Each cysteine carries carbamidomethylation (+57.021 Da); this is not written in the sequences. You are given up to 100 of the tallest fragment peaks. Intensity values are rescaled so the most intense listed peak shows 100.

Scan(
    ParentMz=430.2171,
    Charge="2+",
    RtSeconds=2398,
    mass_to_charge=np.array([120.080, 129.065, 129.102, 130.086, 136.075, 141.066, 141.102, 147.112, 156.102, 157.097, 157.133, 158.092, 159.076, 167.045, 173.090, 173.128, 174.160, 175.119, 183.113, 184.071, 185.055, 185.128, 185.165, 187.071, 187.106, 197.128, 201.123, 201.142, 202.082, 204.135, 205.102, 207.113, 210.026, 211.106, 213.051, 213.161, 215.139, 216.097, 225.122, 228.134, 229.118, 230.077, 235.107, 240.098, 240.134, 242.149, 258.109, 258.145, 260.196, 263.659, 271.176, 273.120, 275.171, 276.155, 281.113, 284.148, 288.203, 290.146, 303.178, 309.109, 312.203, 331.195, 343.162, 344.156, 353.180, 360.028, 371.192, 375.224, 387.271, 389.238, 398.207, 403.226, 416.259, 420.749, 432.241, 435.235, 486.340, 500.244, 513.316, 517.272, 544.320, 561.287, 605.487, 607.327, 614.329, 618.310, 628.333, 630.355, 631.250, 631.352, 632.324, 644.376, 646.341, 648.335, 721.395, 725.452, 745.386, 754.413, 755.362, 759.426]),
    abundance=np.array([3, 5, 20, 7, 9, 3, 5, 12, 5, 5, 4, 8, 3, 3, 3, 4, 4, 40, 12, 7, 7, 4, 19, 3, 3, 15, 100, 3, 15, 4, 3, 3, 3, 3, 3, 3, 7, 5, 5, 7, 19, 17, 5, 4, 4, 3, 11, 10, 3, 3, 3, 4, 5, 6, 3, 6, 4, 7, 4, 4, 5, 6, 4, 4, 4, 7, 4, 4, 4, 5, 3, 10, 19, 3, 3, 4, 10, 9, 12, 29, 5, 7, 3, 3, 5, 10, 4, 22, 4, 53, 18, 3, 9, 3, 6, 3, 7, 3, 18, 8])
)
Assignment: NDLNLDR, 99%
PTMs: none
Formula: C34H58N12O14
Mass error: +0.1 ppm
Share of listed intensity explained: 21%
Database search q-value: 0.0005
Organism: Homo sapiens
Observed mass: 858.420 Da
Assignments:
158.092	y1-NH3
175.119	y1
202.082	a2
213.051	b2-NH3
230.077	b2
273.120	y2-NH3
290.146	y2
343.162	b3
403.226	y3
500.244	y4-NH3
517.272	y4
630.355	y5
745.386	y6

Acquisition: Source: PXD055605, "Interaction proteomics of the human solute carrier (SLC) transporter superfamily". The specimen is from Homo sapiens. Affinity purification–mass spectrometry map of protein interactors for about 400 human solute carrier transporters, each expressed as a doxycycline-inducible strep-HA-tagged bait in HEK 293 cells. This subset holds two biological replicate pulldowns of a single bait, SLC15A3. Sample details: strain: HEK 293 Jump In T-REx; material: cells; genotype: overexpression of strep-HA-tagged SLC15A3; treatment: doxycycline induction; dose: 1 µg/mL doxycycline; time: 24 h induction; medium: high-glucose DMEM with 10% FBS; extract: StrepTactin affinity purification. The proteins underwent trypsin digestion. Fragmentation: HCD; instrument: Q Exactive.